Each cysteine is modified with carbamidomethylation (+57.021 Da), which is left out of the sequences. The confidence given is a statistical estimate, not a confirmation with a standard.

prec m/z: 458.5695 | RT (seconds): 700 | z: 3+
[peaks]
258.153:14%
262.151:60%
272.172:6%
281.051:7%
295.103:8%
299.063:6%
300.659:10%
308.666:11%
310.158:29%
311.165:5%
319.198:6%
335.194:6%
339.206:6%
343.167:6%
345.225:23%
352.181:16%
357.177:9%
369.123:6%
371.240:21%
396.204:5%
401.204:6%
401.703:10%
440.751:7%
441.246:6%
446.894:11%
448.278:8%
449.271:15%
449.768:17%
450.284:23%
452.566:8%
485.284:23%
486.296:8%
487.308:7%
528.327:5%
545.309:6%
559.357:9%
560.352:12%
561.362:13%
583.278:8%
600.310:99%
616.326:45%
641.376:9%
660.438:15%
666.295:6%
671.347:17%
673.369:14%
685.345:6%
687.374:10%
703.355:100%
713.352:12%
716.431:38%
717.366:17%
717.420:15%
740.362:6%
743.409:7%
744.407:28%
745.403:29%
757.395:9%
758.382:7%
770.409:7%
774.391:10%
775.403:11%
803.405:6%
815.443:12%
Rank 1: RTLNDASK(+226.08)SR - probable
Modified residues: biotinylation on K8
Calculated monoisotopic mass: 1372.6881 Da
Precursor error: -1.1 ppm
Matched intensity: 46%
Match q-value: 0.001
Order taken from the database: R1-T2, S9-R10
Peak assignments: 262.15 = y2, 616.33 = y3, 308.67 = y3(2+), 703.36 = y4, 352.18 = y4(2+), 774.39 = y5, 258.15 = b2, 371.24 = b3, 485.28 = b4, 600.31 = b5, 300.66 = b5(2+), 671.35 = b6, 758.38 = b7, 685.35 = y4-H2O, 583.28 = b5-NH3, 740.36 = b7-H2O, 452.57 = prec-H2O(3+)

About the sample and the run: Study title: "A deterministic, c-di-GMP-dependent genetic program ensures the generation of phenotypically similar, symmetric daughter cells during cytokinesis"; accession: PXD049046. Sample species: Myxococcus xanthus. Conditions of this sample: material: cells; treatment: biotin 100 µM and cephalexin 35 µg/ml; time: 4 h; medium: 1% CTT liquid medium; extract: streptavidin enrichment of biotinylated proteins, on-bead tryptic digest. Enzyme: trypsin. Acquisition details: instrument Orbitrap Exploris 480, fragmentation HCD.